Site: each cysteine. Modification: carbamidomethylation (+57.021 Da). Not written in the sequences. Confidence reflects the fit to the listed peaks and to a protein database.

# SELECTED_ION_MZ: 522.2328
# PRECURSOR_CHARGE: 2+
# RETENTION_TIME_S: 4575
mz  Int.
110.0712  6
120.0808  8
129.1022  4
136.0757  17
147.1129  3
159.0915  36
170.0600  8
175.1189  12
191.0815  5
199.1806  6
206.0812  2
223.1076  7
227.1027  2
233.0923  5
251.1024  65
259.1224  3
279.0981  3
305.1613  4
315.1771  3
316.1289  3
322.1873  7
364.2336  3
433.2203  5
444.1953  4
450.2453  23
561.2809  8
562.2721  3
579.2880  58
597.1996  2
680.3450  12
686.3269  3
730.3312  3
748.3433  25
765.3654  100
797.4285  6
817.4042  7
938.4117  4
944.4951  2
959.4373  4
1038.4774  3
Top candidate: DYWEQFR (0.99)
Mods: none; Formula: C49H62N12O14; Theoretical neutral mass: 1042.4508 Da; Precursor mass error: +0.2 ppm; Share of listed intensity explained: 77%; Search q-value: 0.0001; Observed mass: 1042.451 Da; Residues the ladder does not order: D1-Y2
Peak assignments:
| m/z | ion |
|---|---|
| 175.1189 | y1 +R |
| 322.1873 | y2 +F |
| 450.2453 | y3 +Q |
| 579.2880 | y4 +E |
| 765.3654 | y5 +W |
| 279.0981 | b2 +DY |
| 305.1613 | y2-NH3 |
| 433.2203 | y3-NH3 |
| 561.2809 | y4-H2O |
| 748.3433 | y5-NH3 |
| 251.1024 | a2 |
| 316.1289 | internal WE |
| 120.0808 | imm F |
| 136.0757 | imm Y |
| 159.0915 | imm W |

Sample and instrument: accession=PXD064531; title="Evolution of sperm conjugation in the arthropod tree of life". Spermatostyles microdissected from seminal vesicles, sperm removed, solubilised in Laemmli buffer, separated by SDS-PAGE into 4 slices, in-gel trypsin digestion; nanoLC C18 90 min gradient on Orbitrap Fusion Lumos, data-dependent top-20 CID MS/MS. Sample details: organism: Cuerna striata; material: spermatostyles (pooled from several males); extract: SDS-PAGE gel slice, in-gel tryptic digest; fraction: gel slice 2. Enzyme used for proteolysis: trypsin. Spectrometer: Orbitrap Fusion Lumos.